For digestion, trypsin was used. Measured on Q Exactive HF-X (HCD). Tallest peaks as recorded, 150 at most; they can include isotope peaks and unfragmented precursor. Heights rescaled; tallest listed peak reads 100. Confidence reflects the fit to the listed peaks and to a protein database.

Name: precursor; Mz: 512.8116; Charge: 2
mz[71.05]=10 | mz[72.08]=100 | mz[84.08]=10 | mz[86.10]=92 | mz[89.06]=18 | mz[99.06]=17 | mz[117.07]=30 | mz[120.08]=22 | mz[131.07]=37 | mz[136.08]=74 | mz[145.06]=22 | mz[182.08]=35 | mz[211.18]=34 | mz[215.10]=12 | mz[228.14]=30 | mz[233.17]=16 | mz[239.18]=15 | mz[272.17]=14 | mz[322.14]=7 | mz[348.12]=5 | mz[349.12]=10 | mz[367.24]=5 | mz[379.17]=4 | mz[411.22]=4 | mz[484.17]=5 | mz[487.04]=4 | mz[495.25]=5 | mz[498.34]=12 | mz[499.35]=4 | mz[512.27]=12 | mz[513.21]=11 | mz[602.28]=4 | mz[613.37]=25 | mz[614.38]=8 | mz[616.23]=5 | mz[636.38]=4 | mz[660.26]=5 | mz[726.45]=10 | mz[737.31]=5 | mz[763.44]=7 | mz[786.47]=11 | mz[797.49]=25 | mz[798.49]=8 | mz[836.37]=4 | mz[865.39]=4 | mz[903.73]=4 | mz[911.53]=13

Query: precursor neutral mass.
It comes to 1023.609 Da, via (m/z − 1.00728) × 2.

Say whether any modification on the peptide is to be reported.
No modifications to list.

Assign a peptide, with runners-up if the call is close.
* INALDLIPR (99%)

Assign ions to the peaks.
86.10  L/I immonium
228.14  b2
272.17  y2
498.34  y4
613.37  y5
726.45  y6
797.49  y7
798.49  y7 M+1
911.53  y8

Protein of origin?
Aconitate hydratase (PF3D7_1342100, Q8IDR8), residues 596 to 604.

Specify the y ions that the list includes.
y2, y4, y5, y6, y7 and y8.